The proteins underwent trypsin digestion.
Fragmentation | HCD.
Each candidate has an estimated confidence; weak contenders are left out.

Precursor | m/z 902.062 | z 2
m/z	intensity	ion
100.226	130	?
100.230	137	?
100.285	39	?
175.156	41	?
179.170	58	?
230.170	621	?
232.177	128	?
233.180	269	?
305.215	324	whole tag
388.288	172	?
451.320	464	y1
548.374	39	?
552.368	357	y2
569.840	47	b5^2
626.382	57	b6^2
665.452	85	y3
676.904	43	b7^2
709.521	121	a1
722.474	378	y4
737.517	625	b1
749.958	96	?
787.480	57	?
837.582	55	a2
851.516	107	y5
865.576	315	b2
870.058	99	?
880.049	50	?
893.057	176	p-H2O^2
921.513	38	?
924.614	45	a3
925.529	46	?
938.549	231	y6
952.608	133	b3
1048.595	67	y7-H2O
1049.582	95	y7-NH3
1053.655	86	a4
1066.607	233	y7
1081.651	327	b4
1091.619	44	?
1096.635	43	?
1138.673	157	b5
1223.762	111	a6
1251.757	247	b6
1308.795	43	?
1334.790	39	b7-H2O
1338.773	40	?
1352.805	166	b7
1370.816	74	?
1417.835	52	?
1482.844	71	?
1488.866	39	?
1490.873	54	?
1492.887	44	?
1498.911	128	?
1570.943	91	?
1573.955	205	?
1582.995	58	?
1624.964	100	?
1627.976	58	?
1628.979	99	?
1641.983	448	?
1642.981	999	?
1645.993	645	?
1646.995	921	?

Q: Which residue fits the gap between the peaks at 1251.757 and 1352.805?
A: The peaks are 101.048 apart, matching threonine (T) with residue mass 101.048.

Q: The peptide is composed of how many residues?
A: It has 8 residues.

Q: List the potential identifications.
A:
#1 [+304.2071]-K[+304.2071]QSEGLTK[+304.2071] (secure, 99%)